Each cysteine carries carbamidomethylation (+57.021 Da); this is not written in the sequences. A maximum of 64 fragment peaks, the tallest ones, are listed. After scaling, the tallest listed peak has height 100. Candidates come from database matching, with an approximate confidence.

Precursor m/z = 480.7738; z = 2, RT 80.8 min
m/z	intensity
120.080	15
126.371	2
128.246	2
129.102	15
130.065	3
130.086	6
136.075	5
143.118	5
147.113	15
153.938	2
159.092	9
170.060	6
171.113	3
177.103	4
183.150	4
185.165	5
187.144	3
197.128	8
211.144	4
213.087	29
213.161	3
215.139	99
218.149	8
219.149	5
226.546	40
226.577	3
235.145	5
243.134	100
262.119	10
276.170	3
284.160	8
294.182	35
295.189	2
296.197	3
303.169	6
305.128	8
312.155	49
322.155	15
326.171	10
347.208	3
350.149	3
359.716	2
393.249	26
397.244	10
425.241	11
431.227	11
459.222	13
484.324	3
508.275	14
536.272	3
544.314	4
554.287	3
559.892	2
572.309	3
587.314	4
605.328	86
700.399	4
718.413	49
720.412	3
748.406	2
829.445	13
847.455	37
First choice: IELPDVFK
Reliability: 0.99
Lower-ranked matches: none close
PTMs: none
Elemental formula: C46H73N9O13
Calculated mass: 959.5328 Da
Error: +0.3 ppm
Share of listed intensity explained: 75%
Protein's organism: Fervidobacterium changbaicum
Observed mass: 959.533 Da
Specificity: one end was not made by the enzyme
Residues whose order the peaks leave open: none
Explained peaks:
243.13 b2
215.14 a2
605.33 y5
718.41 y6
312.16 int. PDV
847.46 y7
294.18 y2
213.09 int. PD
393.25 y3
147.11 y1
129.10 y1-18
120.08 imm(F)
508.28 y4
829.45 y7-18
459.22 int. PDVF
425.24 int. LPDV
326.17 int. LPD
303.17 y5(2+)
130.09 y1-17
211.14 int. LP
587.31 y5-18
700.40 y6-18
183.15 int. LP-28
276.17 y2-18

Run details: Organism of origin: Fervidobacterium changbaicum. Sample conditions: strain: CBS-1; genome: CP026721. Digestion protease: trypsin. Data acquired on Orbitrap Exploris 480.